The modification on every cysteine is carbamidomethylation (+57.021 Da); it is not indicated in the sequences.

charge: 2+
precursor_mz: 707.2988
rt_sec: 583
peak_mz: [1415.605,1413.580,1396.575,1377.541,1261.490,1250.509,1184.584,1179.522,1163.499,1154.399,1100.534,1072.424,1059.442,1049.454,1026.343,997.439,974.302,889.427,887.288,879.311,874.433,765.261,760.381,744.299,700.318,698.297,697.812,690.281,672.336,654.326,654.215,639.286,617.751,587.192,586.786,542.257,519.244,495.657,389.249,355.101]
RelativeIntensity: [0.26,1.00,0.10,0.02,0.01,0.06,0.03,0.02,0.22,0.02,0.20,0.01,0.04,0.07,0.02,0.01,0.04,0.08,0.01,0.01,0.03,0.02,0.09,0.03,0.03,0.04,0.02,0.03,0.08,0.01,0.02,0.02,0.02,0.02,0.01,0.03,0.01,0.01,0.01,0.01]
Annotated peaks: 760.381 is y6; 889.427 is y7 +E; 1049.454 is y8 +C; 1163.499 is y9 +N; 654.215 is b5; 1026.343 is b8 +NEE; 1154.399 is b9 +Q; 698.297 is precursor-H2O(2+)
Match: YSNCENEEQIK
Reliability: 99%
Mods: only the fixed ones | Elemental formula: C57H88N16O24S | Taxon: Periconia digitata | Observed mass: 1412.583 Da

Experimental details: The biological source of the sample is Periconia digitata. Sample conditions: strain: Y3 (CNCM I-4278); material: mycelium. The peptides result from digestion with trypsin. Instrument = timsTOF Pro.